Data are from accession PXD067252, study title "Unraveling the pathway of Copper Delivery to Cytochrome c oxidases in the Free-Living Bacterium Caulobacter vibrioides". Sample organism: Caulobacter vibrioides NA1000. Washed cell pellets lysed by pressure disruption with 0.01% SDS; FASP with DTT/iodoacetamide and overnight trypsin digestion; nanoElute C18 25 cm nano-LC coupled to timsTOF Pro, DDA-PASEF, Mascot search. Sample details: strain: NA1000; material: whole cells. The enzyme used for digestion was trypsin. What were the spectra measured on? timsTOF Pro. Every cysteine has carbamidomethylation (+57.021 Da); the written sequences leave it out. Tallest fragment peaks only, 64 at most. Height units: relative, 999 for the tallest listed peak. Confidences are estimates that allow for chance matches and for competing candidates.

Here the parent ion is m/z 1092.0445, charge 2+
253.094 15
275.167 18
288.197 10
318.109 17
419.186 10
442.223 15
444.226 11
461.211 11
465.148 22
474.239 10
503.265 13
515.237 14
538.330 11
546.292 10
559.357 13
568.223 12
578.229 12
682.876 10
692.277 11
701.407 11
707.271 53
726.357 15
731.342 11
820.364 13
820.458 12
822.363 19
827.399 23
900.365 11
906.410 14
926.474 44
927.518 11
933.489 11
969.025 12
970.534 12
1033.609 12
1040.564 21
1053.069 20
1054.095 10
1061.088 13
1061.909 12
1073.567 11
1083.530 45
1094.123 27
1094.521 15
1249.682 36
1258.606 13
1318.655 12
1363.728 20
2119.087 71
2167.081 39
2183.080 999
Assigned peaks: 726.36 y6 | 827.40 y7 +T | 926.47 y8 +V | 1249.68 y11 +PLI | 1363.73 y12 +N | 933.49 y16(2+) | 969.03 y17(2+) +A | 318.11 b3 +DMA | 465.15 b4 +M[+15.9949] | 578.23 b5 +L | 707.27 b6 +E | 820.36 b7 +I | 1083.53 prec-NH3(2+) | 2183.08 prec
Proposed sequence: DMAM[+15.9949]LEINPLIVTADDHLR
Match probability: 99%
Other contenders: nothing close
Elemental formula: C93H155N25O31S2; Precursor mass error: -0.8 ppm; Share of listed intensity explained: 70%; Protein match: Succinate--CoA ligase [ADP-forming] subunit beta (sucC, B8GYZ1); Protein positions: 202-220; Protein's organism: Caulobacter vibrioides